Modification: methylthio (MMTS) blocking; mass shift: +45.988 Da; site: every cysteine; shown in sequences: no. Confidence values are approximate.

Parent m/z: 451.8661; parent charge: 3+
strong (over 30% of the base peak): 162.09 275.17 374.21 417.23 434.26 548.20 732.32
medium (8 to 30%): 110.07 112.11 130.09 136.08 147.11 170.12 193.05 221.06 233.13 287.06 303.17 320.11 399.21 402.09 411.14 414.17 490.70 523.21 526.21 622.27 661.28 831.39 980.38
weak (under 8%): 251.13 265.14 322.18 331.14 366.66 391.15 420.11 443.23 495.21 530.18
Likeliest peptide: (+26.02)-IYACVAIHCDK
Reliability: very likely, 90%
PTMs: an acetaldehyde adduct on the N-terminus | Error: +1.1 ppm | Share of listed intensity explained: 60% | Protein: Piwi domain-containing protein (HPBE_LOCUS10154, A0A183FQV4) | Position in protein: 110-120 | Taxon: Heligmosomoides polygyrus
Labelled peaks: {"y1": 147.11, "y3": 411.14, "y4": 548.20, "y5": 661.28, "y5^2": 331.14, "y6": 732.32, "y6^2": 366.66, "y7": 831.39, "y8": 980.38, "y8^2": 490.70, "y9^2": 526.21, "b2": 303.17, "b3": 374.21, "b4": 523.21, "b5": 622.27, "y1-NH3": 130.09, "y4-H2O": 530.18, "a1": 112.11, "a2": 275.17, "a4": 495.21, "int. HC": 287.06, "int. ACV": 320.11, "int. ACVA": 391.15, "int. HCD": 402.09, "immonium H": 110.07, "immonium Y": 136.08}

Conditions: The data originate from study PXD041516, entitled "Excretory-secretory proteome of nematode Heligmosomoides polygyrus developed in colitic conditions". This one is from Heligmosomoides polygyrus bakeri. Conditions of this sample: material: excretory-secretory products; time: L4 stage (6 days post infection). Digestion enzyme: trypsin. The mass spectrometer used for acquisition was LTQ Orbitrap Elite.